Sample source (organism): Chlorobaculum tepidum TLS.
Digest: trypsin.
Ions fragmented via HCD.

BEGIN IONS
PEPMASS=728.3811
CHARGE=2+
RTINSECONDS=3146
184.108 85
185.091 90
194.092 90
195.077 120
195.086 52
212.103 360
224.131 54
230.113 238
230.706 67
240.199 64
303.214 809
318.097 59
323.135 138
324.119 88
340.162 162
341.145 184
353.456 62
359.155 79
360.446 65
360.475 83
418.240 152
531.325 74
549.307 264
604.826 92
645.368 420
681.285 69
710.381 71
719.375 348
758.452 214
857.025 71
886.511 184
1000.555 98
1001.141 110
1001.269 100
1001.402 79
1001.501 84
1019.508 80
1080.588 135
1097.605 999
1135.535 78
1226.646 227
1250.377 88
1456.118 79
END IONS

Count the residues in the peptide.
It contains 12 residues.

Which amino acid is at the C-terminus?
Arginine [R].

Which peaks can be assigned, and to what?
[(303.214, "y2"), (418.240, "y3"), (531.325, "y4"), (645.368, "y5"), (758.452, "y6"), (886.511, "y7"), (1000.555, "y8"), (1097.605, "y9"), (549.307, "y9^2"), (1226.646, "y10"), (230.113, "b2"), (359.155, "b3"), (1080.588, "y9-NH3"), (604.826, "y10-H2O^2"), (212.103, "b2-H2O"), (341.145, "b3-H2O"), (681.285, "b6-NH3"), (1135.535, "b10-H2O"), (719.375, "prec-H2O^2"), (340.162, "internal PNQ")]

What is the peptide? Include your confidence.
* QTEPNQINIDKR [99%]